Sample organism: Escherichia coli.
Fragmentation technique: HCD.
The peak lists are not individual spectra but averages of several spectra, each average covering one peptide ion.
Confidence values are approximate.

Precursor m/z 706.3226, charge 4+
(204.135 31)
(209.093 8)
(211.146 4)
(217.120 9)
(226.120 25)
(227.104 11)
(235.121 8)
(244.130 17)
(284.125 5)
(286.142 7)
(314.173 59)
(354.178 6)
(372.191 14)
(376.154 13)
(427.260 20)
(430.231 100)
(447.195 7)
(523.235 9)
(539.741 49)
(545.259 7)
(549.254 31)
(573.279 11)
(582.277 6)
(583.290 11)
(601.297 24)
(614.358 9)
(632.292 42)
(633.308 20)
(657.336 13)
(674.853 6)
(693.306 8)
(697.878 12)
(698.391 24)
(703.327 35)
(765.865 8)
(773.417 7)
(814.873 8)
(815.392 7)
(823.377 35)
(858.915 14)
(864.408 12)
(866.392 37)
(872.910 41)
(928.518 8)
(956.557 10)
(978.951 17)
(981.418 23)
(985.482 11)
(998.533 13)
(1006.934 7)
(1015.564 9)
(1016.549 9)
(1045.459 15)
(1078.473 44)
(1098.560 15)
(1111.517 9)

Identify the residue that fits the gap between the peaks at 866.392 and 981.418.
The distance between the peaks is 115.026, which fits the residue mass of aspartate (D), 115.027.

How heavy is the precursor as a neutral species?
It comes to 2821.261 Da, via (m/z − 1.00728) × 4.

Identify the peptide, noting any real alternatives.
1. DKQTGAPLGMQHEHDVPDYASDPEGK [99%]

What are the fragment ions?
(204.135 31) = y2
(209.093 8) = unknown
(211.146 4) = int PL
(217.120 9) = unknown
(226.120 25) = b2-H2O
(227.104 11) = b2-NH3
(235.121 8) = unknown
(244.130 17) = b2
(284.125 5) = int PEG
(286.142 7) = unknown
(314.173 59) = unknown
(354.178 6) = b3-H2O
(372.191 14) = b3
(376.154 13) = int PDY
(427.260 20) = unknown
(430.231 100) = y4
(447.195 7) = int PDYA
(523.235 9) = unknown
(539.741 49) = y10^2
(545.259 7) = y5
(549.254 31) = b15^3
(573.279 11) = unknown
(582.277 6) = b16^3
(583.290 11) = b6-H2O
(601.297 24) = b6
(614.358 9) = unknown
(632.292 42) = y6
(633.308 20) = unknown
(657.336 13) = unknown
(674.853 6) = unknown
(693.306 8) = unknown
(697.878 12) = unknown
(698.391 24) = unknown
(703.327 35) = y7
(765.865 8) = b14^2
(773.417 7) = unknown
(814.873 8) = unknown
(815.392 7) = unknown
(823.377 35) = b15^2
(858.915 14) = unknown
(864.408 12) = unknown
(866.392 37) = y8
(872.910 41) = b16^2
(928.518 8) = unknown
(956.557 10) = unknown
(978.951 17) = b18^2
(981.418 23) = y9
(985.482 11) = unknown
(998.533 13) = unknown
(1006.934 7) = unknown
(1015.564 9) = unknown
(1016.549 9) = unknown
(1045.459 15) = unknown
(1078.473 44) = y10
(1098.560 15) = unknown
(1111.517 9) = unknown

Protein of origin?
Deferrochelatase (efeB, P31545), residues 297 to 322.

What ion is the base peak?
Peak m/z 430.231 -> y4: the last 4 residues (PEGK), charge 1+.

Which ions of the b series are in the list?
b2, b3, b6, b14, b15, b16 and b18.

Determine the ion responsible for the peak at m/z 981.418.
m/z 981.418 represents y9, namely the last 9 residues (DYASDPEGK), charge 1+.